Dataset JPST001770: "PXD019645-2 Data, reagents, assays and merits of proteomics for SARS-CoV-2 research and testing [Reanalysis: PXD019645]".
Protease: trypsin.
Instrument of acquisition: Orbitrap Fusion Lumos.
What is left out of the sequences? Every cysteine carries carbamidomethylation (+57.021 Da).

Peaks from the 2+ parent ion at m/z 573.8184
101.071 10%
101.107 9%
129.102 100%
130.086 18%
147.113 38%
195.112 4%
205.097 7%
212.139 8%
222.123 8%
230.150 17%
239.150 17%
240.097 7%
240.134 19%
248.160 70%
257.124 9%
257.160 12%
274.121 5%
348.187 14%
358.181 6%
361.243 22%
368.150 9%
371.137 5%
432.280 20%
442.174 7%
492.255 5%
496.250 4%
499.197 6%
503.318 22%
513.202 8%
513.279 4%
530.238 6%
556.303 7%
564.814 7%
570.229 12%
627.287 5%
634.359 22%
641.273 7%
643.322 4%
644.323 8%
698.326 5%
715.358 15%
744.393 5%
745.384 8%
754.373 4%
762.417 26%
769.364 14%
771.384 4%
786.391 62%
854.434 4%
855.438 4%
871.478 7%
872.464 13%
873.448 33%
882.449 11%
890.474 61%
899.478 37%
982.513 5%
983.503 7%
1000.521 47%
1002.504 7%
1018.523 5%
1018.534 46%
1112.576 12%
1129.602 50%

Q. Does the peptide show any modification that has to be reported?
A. No modifications to list.

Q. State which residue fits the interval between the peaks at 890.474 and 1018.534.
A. A gap of 128.060 fits glutamine (Q), residue mass 128.059.

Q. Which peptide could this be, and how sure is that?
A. KQQQMAALTK - very high, 99%

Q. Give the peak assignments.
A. imm(Q) (101.071), a1 (101.107), y1-H2O (129.102), y1-NH3 (130.086), y1 (147.113), y2-H2O (230.150), b2-H2O (239.150), b2-NH3 (240.134), y2 (248.160), int. QQ (257.124), b2 (257.160), int. MAA (274.121), b6++ (358.181), y3 (361.243), y4 (432.280), b9-NH3++ (492.255), b4-NH3 (496.250), y5 (503.318), b4 (513.279), precursor-H2O++ (564.814), b5-NH3 (627.287), y6 (634.359), b5 (644.323), b6-NH3 (698.326), b6 (715.358), y7-NH3 (745.384), y7 (762.417), b7-NH3 (769.364), b7 (786.391), a8 (871.478), y8-H2O (872.464), y8-NH3 (873.448), b8-NH3 (882.449), y8 (890.474), b8 (899.478), b9-H2O (982.513), b9-NH3 (983.503), b9 (1000.521), y9 (1018.534)

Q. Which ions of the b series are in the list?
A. b2, b4, b5, b6, b7, b8 and b9.